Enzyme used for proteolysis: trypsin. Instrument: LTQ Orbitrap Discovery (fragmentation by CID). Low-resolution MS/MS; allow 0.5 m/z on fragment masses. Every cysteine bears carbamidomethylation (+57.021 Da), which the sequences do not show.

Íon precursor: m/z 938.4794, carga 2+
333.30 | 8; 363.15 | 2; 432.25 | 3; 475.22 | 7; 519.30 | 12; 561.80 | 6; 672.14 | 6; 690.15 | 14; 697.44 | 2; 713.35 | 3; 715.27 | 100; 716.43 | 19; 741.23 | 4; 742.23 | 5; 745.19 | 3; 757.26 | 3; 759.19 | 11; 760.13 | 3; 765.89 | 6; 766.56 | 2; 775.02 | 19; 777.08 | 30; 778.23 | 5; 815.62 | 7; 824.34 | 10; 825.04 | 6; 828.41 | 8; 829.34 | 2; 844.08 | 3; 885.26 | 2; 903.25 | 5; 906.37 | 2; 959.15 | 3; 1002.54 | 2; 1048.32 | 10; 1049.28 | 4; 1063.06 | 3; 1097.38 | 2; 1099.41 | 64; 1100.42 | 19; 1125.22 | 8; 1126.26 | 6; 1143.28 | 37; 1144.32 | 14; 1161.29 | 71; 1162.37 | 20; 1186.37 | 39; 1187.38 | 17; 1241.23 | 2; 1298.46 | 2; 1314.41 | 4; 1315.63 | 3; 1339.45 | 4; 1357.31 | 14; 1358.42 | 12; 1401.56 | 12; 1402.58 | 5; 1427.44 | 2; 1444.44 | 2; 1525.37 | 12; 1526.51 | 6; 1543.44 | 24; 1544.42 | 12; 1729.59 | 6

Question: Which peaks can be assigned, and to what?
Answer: 715.27 [y7], 1161.29 [b11], 1099.41 [y11], 1186.37 [y12], 1143.28 [b11-H2O], 777.08 [b7], 1543.44 [b15], 1162.37 [b11 isotope], 1100.42 [y11 isotope], 716.43 [y7 isotope], 775.02 [y15++], 1187.38 [y12 isotope], 690.15 [b6], 1357.31 [b13], 1544.42 [b15 isotope], 519.30 [y5], 1401.56 [y14], 1358.42 [b13 isotope], 759.19 [b7-H2O], 824.34 [y16++], 1048.32 [b10], 828.41 [y8], 475.22 [b4], 765.89 [y15-H2O++], 672.14 [b6-H2O], 1729.59 [b17], 778.23 [b7 isotope], 1402.58 [y14 isotope], 1339.45 [b13-H2O], 1314.41 [y13], 1049.28 [b10 isotope], 432.25 [y4], 1444.44 [b14], 829.34 [y8 isotope], 1002.54 [y10], 1427.44 [b14-NH3]

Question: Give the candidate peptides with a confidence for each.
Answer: DIVM(ox)SQSPSSLPVSVGEK (0.99)

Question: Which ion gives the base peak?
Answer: You are looking at y7 at m/z 715.27, which corresponds to the last 7 residues (PVSVGEK), charge 1+.

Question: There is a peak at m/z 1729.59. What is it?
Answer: The ion at m/z 1729.59 is b17, corresponding to the first 17 residues (DIVMSQSPSSLPVSVGE), charge 1+.